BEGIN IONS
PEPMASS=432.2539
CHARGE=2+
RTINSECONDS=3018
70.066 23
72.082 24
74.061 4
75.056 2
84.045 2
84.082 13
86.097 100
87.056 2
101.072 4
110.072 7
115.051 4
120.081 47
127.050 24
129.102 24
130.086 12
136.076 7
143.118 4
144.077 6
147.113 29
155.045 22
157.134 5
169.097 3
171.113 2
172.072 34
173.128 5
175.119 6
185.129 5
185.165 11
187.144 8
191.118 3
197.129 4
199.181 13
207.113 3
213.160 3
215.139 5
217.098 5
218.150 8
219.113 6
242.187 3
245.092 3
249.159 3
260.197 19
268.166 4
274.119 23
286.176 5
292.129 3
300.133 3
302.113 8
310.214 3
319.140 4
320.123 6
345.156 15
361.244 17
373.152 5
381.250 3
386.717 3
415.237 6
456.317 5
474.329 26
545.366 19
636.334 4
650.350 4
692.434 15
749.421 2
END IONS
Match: GNFALTLK
Posterior probability: 99%
PTMs: none
Chemical formula: C40H66N10O11
Calculated mass: 862.4913 Da
Precursor error: +2.3 ppm
Intensity explained: 66%
Bond coverage: 6 of 7
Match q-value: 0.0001
From protein: Uncharacterized protein (MXAN_0339, Q1DFG0)
Residues: 72-79
Organism: Myxococcus xanthus
Observed mass: 862.493 Da
Labelled peaks: 74.061 = Imm-T, 84.082 = Imm-K-NH3, 86.097 = Imm-L/I, 87.056 = Imm-N, 120.081 = Imm-F, 129.102 = y1-H2O, 130.086 = y1-NH3, 144.077 = a2, 147.113 = y1, 155.045 = b2-NH3, 157.134 = int(AL-CO), 172.072 = b2, 185.129 = int(AL), 187.144 = int(LT-CO), 191.118 = int(FA-CO), 197.129 = int(LT-H2O), 215.139 = int(LT), 219.113 = int(FA), 242.187 = y2-H2O, 260.197 = y2, 268.166 = int(ALT-H2O), 286.176 = int(ALT), 302.113 = b3-NH3, 319.140 = b3, 361.244 = y3, 373.152 = b4-NH3, 456.317 = y4-H2O, 474.329 = y4, 545.366 = y5, 692.434 = y6

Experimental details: Sampled organism(s): Myxococcus xanthus DK 1622. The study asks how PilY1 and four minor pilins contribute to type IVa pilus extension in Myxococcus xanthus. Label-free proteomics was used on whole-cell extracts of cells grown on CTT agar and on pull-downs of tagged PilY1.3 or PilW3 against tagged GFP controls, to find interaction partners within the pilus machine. Digested with trypsin. The instrument in this experiment was Q Exactive.